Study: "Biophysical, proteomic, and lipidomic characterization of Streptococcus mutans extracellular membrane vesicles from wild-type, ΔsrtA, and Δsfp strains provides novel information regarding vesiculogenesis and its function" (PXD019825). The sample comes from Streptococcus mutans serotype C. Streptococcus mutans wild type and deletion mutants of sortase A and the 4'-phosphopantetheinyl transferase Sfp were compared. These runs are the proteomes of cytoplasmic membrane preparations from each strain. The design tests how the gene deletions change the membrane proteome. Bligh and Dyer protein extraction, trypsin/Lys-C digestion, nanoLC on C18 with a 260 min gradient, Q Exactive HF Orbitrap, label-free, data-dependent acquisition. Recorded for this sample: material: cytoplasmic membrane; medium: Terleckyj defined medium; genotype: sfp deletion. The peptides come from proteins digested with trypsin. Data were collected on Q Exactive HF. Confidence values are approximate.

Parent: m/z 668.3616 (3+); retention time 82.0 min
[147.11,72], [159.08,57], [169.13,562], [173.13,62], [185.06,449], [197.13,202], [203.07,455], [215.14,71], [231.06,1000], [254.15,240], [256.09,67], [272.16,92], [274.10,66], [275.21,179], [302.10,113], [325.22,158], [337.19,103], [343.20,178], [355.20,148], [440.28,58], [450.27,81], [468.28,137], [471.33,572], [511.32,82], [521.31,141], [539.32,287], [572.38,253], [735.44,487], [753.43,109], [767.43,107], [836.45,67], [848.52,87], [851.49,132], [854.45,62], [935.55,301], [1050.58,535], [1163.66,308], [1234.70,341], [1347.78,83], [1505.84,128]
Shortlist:
  DDAPVGTLAIDSIYTPVKK, secure
Explained intensity: 85%; Bond coverage: 14 of 18; Protein match: DNA-directed RNA polymerase subunit alpha (rpoA, Q8DS36); Position in protein: 155-173; Species: Streptococcus mutans; Order taken from the database: P4-V5, G6-T7, P16-V17
Annotated peaks: 147.11 [y1], 159.08 [int. GT], 169.13 [int. PV-CO], 197.13 [int. PV], 203.07 [a2], 215.14 [int. TL], 231.06 [b2], 254.15 [int. PVG], 272.16 [int. GTL], 274.10 [a3], 275.21 [y2], 302.10 [b3], 325.22 [int. PVK], 343.20 [int. GTLA], 355.20 [int. PVGT], 468.28 [y8 2+], 471.33 [y4], 539.32 [int. PVGTLA], 572.38 [y5], 735.44 [y6], 753.43 [y14 2+], 848.52 [y7], 851.49 [y16 2+], 935.55 [y8], 1050.58 [y9], 1163.66 [y10], 1234.70 [y11], 1347.78 [y12], 1505.84 [y14]